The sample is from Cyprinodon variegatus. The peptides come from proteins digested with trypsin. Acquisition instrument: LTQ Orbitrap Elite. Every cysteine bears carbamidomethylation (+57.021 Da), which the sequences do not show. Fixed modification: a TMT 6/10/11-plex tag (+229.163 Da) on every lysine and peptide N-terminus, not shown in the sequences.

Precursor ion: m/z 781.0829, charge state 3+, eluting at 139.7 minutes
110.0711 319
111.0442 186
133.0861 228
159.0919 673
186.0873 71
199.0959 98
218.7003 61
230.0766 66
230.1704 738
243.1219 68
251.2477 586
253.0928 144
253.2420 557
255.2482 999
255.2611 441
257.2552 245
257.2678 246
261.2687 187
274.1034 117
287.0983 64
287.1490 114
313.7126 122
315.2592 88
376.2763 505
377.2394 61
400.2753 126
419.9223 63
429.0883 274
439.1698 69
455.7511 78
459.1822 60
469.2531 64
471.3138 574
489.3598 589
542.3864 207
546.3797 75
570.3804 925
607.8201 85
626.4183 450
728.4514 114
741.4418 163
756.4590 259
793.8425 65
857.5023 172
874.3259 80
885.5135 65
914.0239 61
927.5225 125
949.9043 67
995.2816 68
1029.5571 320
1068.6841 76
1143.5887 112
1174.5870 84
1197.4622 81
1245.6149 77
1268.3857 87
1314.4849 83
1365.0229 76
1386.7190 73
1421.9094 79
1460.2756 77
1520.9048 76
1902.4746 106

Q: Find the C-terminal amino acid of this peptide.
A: Lysine, K.

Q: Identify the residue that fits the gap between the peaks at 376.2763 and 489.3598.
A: The gap amounts to 113.0835; the matching residue is leucine or isoleucine (L/I) at residue mass 113.0841.

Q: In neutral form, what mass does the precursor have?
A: (m/z − 1.00728) × 3 = 2340.227 Da.

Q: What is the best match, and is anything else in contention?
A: LGAVWTGDNAAEWDHLK, very high, 99%

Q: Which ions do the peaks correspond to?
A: 376.2763 = y1, 489.3598 = y2, 626.4183 = y3, 313.7126 = y3++, 741.4418 = y4, 927.5225 = y5, 400.2753 = b2, 471.3138 = b3, 570.3804 = b4, 756.4590 = b5, 857.5023 = b6, 1029.5571 = b8, 1143.5887 = b9, 455.7511 = y5-NH3++, 315.2592 = a1, 542.3864 = a4, 186.0873 = int(NA), 230.0766 = int(DN), 253.0928 = int(DH), 274.1034 = int(TGD), 287.0983 = int(GDN), 439.1698 = int(WDH), 110.0711 = immonium H, 159.0919 = immonium W, 230.1704 = intact tag